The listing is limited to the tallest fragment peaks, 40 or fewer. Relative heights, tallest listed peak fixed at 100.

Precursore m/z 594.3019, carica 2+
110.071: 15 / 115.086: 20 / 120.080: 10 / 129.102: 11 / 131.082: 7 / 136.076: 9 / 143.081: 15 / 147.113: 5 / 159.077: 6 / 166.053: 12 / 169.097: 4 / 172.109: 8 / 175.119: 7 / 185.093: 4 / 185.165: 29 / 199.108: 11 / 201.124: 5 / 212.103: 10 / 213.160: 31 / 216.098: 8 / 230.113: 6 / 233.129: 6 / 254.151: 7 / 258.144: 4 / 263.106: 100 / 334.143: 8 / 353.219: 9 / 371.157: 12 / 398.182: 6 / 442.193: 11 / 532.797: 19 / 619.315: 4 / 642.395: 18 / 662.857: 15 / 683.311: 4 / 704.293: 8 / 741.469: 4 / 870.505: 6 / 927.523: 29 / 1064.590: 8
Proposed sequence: VIISAPSADAPM[+15.9949] (75%) / anything else (25%)
Peak assignments: 166.05 y1, 185.17 a2, 199.11 y2-CH4SO, 213.16 b2, 263.11 y2, 334.14 y3, 371.16 internal PSAD, 442.19 internal PSADA, 704.29 y7

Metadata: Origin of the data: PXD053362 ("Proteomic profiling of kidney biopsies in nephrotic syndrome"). Origin (species): Homo sapiens. Kidney biopsies from children and adults with idiopathic nephrotic syndrome, classified as minimal change disease or focal segmental glomerulosclerosis across three age groups, were laser-microdissected into glomeruli and tubulointerstitium and analysed by label-free proteomics. The aim was to find proteomic patterns related to histological pattern and age. Recorded for this sample: material: laser-microdissected kidney biopsy tissue (FFPE); clinical group: idiopathic nephrotic syndrome. Proteins were digested with trypsin. Instrument: Orbitrap Exploris 480; fragmentation: HCD.